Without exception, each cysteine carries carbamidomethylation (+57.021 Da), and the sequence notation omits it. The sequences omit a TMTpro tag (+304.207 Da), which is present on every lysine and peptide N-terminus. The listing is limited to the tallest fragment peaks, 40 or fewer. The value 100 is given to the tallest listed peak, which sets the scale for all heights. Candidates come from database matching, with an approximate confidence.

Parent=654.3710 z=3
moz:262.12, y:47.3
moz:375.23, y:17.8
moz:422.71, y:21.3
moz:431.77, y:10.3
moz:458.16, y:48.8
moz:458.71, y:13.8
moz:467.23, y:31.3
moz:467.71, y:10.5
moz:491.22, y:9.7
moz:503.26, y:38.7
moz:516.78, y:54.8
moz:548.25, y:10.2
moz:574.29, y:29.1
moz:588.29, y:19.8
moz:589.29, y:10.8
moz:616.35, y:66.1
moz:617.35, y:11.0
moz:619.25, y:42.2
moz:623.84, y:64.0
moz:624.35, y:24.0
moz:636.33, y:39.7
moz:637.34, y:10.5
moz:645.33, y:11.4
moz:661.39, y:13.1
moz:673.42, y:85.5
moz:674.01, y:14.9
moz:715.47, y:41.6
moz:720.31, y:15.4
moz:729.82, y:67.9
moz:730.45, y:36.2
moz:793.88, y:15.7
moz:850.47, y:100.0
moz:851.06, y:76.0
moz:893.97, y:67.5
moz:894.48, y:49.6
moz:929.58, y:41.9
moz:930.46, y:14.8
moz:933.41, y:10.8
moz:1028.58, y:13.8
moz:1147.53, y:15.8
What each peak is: 262.12: y2 | 375.23: y3 | 503.26: y4 | 616.35: y5 | 715.47: y6 | 929.58: y8 | 1028.58: y9 | 548.25: b2 | 661.39: b3 | 431.77: b5^2 | 933.41: b6 | 516.78: b7^2 | 1147.53: b8 | 574.29: b8^2 | 623.84: b9^2 | 673.42: b10^2 | 729.82: b11^2 | 793.88: b12^2 | 850.47: b13^2 | 893.97: b14^2 | 617.35: y5 13C | 930.46: y8 13C
Putative peptide: DQINSAVDVVIQLSR (prob. 99%)
Mods: only the fixed ones | Elemental formula: C78[13C]7H146N22[15N]2O28 | Matched intensity: 63% | Bond coverage: 12 of 14 | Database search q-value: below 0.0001 | Precursor neutral mass: 1960.091 Da

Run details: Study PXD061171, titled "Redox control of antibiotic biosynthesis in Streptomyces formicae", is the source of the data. The sample comes from Streptomyces formicae. Proteins were cut into peptides with trypsin. Measured on Orbitrap Eclipse (CID). Fragment tolerance: 0.5 m/z.